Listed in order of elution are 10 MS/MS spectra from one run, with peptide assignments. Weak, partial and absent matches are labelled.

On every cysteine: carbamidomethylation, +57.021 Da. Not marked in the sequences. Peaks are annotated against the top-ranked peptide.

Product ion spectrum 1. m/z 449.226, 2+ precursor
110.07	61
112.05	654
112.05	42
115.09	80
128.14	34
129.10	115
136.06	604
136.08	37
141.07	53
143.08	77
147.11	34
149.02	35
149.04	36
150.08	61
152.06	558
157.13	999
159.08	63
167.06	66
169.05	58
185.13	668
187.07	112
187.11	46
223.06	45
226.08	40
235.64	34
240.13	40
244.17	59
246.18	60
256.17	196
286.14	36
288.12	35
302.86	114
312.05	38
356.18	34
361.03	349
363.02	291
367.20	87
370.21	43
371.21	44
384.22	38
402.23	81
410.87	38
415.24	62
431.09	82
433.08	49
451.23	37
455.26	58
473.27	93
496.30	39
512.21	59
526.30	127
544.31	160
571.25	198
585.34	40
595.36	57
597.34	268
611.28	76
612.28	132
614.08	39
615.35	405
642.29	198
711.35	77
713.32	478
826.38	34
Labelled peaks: y1 (147.11), y2 (246.18), y5 (571.25), y6 (642.29), y7 (713.32), b2 (185.13), b3 (256.17), y1-H2O (129.10), y4-H3PO4 (402.23), y5-H3PO4 (473.27), y6-H3PO4 (544.31), y7-H3PO4 (615.35), a2 (157.13)
Proposed peptide: ALAAASS(+79.97)VK
Assignment confidence: tentative
Next best: ALAAAS(+79.97)SVK, tentative
The site of the modification is ambiguous.

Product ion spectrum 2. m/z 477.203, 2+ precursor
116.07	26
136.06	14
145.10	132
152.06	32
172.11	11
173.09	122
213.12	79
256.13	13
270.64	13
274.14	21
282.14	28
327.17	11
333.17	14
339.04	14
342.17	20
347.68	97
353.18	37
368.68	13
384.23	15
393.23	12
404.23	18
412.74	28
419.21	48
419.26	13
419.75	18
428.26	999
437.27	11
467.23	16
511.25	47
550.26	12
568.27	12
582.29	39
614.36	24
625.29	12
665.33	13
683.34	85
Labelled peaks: y1 (116.07), y2 (213.12), b2 (173.09), b3 (274.14), y3-H3PO4 (282.14), y4-H3PO4 (353.18), y6-H3PO4 (511.25), y7-H3PO4 (582.29), y8-H3PO4 (683.34), b3-H2O (256.13), b4-H2O (327.17), a2 (145.10)
Proposed peptide: TATAGTAS(+79.97)PP
Assignment confidence: firm

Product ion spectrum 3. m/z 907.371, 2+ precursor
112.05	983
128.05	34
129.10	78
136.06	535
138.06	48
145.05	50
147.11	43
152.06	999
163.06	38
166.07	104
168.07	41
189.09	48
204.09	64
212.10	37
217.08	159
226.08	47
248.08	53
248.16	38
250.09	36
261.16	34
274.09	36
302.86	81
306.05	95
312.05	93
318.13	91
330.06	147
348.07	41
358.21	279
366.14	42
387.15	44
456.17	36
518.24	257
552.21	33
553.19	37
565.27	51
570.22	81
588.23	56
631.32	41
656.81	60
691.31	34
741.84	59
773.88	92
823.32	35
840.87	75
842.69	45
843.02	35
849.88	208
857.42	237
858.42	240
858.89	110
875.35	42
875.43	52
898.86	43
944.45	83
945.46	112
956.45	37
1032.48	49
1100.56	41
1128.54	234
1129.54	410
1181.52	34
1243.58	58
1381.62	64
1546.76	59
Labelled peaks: y1 (147.11), y2 (261.16), y3 (358.21), y4 (518.24), y5 (631.32), y7 (857.42), y8 (944.45), y10 (1128.54), b2 (217.08), b3 (318.13), y1-H2O (129.10), b4-H2O (387.15), b6-H3PO4 (588.23), a2 (189.09), p-NH3++ (898.86), y7 isotope (858.42)
Proposed peptide: SETSS(+79.97)NPSSPEICPNK
Assignment confidence: tentative
Next best: SETS(+79.97)SNPSSPEICPNK, tentative
The site of the modification is ambiguous.

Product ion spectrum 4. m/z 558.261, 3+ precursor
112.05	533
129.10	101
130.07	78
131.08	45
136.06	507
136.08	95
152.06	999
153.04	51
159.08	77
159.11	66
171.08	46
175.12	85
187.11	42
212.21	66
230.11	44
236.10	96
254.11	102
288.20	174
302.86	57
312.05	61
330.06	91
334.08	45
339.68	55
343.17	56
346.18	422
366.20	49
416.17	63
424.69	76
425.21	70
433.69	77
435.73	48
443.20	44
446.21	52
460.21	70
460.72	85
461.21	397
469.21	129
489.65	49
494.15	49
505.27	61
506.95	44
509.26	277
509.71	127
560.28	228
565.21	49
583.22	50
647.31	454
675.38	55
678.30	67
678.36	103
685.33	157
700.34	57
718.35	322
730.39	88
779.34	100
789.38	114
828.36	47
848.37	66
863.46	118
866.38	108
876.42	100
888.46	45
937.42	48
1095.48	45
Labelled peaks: y1 (175.12), y3 (346.18), y4 (461.21), y5 (560.28), y6 (647.31), y7 (718.35), y8 (789.38), y9 (876.42), b5 (583.22), y4-H2O (443.20), y7-H2O (700.34), b5-H2O (565.21), b6-H2O (678.30), b7-H2O (779.34), b8-H2O (866.38), b8-H2O++ (433.69), b9-H2O (937.42), b9-H2O++ (469.21), b11-H2O (1095.48), SAA internal (230.11)
Proposed peptide: S(+79.97)RTASLTSAASVDGNR
Assignment confidence: tentative
Next best: SRT(+79.97)ASLTSAASVDGNR, tentative; SRTAS(+79.97)LTSAASVDGNR, speculative
The site of the modification is ambiguous.

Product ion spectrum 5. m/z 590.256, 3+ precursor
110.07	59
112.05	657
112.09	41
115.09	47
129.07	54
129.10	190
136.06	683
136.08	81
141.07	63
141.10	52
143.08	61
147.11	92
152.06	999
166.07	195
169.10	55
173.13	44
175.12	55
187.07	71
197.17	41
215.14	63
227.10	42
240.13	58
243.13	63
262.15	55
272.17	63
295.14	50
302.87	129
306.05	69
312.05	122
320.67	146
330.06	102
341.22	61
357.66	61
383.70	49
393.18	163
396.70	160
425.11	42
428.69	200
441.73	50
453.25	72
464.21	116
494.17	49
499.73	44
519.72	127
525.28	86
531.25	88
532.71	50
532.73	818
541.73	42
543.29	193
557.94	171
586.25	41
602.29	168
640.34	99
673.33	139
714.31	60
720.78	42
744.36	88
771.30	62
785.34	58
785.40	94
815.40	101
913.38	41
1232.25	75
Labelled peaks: y1 (175.12), y2 (262.15), y7 (771.30), y9 (913.38), b5 (586.25), b6 (714.31), b7 (785.34), y5-H3PO4 (531.25), y6-H3PO4 (602.29), y7-H3PO4 (673.33), y8-H3PO4 (744.36), y9-H3PO4 (815.40), y11-NH3++ (519.72), Imm-R-NH3 (112.09)
Proposed peptide: QQEEAQAAAAAAS(+79.97)AESR
Assignment confidence: good

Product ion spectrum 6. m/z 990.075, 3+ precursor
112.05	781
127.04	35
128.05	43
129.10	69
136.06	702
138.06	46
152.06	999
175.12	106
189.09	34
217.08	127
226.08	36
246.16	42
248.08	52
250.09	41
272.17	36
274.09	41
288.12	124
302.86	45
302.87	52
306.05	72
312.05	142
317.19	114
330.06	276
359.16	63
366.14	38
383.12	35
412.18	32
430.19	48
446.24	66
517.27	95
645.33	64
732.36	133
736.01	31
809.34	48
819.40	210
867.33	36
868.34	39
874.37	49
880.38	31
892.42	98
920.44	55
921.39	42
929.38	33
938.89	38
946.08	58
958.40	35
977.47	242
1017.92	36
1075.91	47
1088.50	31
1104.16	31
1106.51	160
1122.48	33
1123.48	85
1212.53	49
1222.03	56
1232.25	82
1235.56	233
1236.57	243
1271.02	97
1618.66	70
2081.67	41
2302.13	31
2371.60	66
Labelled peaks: y1 (175.12), y2 (246.16), y3 (317.19), y4 (446.24), y5 (517.27), y6 (645.33), y7 (732.36), y8 (819.40), y9 (920.44), y10 (977.47), y11 (1106.51), b2 (217.08), b3 (288.12), b4 (359.16), b5 (430.19), b9 (880.38), b13 (1122.48), b14 (1235.56), b18++ (867.33), y11-H2O (1088.50), b5-H2O (412.18), a2 (189.09), b14 isotope (1236.57)
Proposed peptide: SEAAAPHTDAGGGLSS(+79.97)DEEEGTSSQAEAAR
Assignment confidence: tentative
Next best: SEAAAPHTDAGGGLS(+79.97)SDEEEGTSSQAEAAR, tentative
The site of the modification is ambiguous.

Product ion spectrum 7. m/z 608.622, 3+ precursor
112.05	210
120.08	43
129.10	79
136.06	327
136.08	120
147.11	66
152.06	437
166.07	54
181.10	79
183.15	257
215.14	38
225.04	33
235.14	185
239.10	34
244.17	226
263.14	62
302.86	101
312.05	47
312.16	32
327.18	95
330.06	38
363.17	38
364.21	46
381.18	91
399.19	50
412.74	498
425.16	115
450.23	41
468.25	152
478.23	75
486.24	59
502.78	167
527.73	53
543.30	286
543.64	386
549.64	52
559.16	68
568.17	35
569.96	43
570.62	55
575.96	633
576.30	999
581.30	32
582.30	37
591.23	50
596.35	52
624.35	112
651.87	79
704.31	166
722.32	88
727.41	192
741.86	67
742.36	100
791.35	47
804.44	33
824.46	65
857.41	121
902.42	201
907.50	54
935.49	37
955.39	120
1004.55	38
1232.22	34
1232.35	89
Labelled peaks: y1 (147.11), y2 (244.17), y6 (727.41), y6++ (364.21), y7 (824.46), y7++ (412.74), b3 (425.16), b6 (722.32), y1-H2O (129.10), y8-H3PO4 (907.50), y9-H3PO4 (1004.55), y9-H3PO4++ (502.78), y13-NH3++ (742.36), b3-H3PO4 (327.18), b5-H2O (591.23), b6-H3PO4 (624.35), b6-H2O (704.31), b8-H3PO4 (902.42), b13-H3PO4++ (741.86), p-H3PO4+++ (575.96), PPTRE internal (581.30), p-H3PO4+++ isotope (576.30)
Proposed peptide: S(+79.97)RTPSLPT(+79.97)PPTREPK
Assignment confidence: good
Next best: SRT(+79.97)PSLPT(+79.97)PPTREPK, speculative
The site of the modification is ambiguous.

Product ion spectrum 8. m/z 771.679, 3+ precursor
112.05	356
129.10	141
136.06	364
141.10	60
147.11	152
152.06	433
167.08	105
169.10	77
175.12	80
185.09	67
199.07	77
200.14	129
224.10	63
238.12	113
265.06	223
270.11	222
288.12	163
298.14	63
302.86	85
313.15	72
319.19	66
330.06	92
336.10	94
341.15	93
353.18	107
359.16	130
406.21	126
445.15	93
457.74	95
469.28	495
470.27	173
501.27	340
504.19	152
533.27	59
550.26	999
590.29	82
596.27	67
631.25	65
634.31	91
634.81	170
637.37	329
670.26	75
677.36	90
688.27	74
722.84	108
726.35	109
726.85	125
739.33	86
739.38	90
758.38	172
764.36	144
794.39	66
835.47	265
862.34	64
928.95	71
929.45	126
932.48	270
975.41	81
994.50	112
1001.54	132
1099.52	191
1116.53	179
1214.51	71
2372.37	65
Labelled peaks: y1 (147.11), y4 (469.28), y6 (637.37), y6++ (319.19), y8 (835.47), y10 (1099.52), y10++ (550.26), y12++ (634.31), y14++ (726.35), b3 (288.12), b4 (359.16), b9 (862.34), b13 (1214.51), y1-H2O (129.10), y10-H3PO4 (1001.54), y10-H3PO4++ (501.27), y14-H3PO4++ (677.36), y19-H3PO4++ (928.95), b2-H2O (199.07), b3-H2O (270.11), b4-H2O (341.15), b7-H3PO4 (596.27), b9-H3PO4 (764.36), b13-H3PO4 (1116.53), AP-CO internal (141.10), PS-H2O internal (167.08), AP internal (169.10), PS internal (185.09), S(+79.97)P internal (265.06), PAS(+79.97) internal (336.10), PAPS internal (353.18), PAS(+79.97)PA internal (504.19), PAPS(+79.97)PT internal (631.25), y14++ isotope (726.85), y19-H3PO4++ isotope (929.45)
Proposed peptide: ESAAPAS(+79.97)PAPSPAPS(+79.97)PTPAPPQK
Assignment confidence: good

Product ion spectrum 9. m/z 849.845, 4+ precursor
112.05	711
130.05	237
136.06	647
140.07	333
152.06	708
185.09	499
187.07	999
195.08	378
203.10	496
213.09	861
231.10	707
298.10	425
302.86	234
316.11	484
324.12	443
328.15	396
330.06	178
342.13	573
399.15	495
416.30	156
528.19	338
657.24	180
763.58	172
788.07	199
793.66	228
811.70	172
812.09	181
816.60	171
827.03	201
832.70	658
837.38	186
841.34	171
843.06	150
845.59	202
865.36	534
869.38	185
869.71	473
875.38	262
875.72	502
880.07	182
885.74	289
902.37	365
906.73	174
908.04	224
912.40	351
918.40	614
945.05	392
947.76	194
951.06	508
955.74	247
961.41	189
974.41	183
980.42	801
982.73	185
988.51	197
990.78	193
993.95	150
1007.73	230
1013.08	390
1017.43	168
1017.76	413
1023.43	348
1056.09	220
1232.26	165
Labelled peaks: y3 (416.30), y16++ (974.41), y19+++ (793.66), y21+++ (865.36), y22+++ (908.04), y23+++ (951.06), y25+++ (1013.08), y26+++ (1056.09), b2 (231.10), y9-H3PO4 (988.51), y17-H3PO4++ (993.95), b2-H2O (213.09), b3-H2O (342.13), b4-H2O (399.15), b5-H2O (528.19), b6-H2O (657.24), a2 (203.10), p-NH3++++ (845.59), EGE-H2O internal (298.10), EGE internal (316.11)
Proposed peptide: ETEGEEQSQYMHVGS(+79.97)CQHLS(+79.97)SSAEELRK
Assignment confidence: tentative
Next best: ETEGEEQSQYMHVGS(+79.97)CQHLSS(+79.97)SAEELRK, speculative; ETEGEEQSQYMHVGS(+79.97)CQHLSSS(+79.97)AEELRK, speculative
The site of the modification is ambiguous.

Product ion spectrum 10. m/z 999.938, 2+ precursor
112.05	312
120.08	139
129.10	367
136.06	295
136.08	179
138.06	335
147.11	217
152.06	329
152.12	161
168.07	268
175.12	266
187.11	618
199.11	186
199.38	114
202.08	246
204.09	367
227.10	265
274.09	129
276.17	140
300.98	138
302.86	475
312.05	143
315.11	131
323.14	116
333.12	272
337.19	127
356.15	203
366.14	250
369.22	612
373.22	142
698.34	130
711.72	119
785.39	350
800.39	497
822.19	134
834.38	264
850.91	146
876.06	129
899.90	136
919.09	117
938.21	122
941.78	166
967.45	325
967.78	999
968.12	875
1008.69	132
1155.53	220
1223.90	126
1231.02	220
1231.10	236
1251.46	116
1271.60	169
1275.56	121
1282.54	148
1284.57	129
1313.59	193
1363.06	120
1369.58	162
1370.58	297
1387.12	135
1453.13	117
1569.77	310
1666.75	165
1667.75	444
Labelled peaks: y1 (175.12), y3 (369.22), y10 (1282.54), y11 (1369.58), y14 (1666.75), b2 (202.08), b3 (333.12), y11-H3PO4 (1271.60), b3-H2O (315.11), Imm-F (120.08)
Proposed peptide: NSMPTVSFLDQDQS(+79.97)PPR
Assignment confidence: good

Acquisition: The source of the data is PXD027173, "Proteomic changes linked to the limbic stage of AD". Sampled organism(s): Homo sapiens. Sample conditions: material: brain tissue, entorhinal cortex; clinical group: Alzheimer's disease (Braak stage III-IV); extract: Fe(III)-IMAC phosphopeptide enrichment. Protein cleavage by trypsin. Peptides were fragmented with HCD and the spectra were recorded on Q Exactive HF.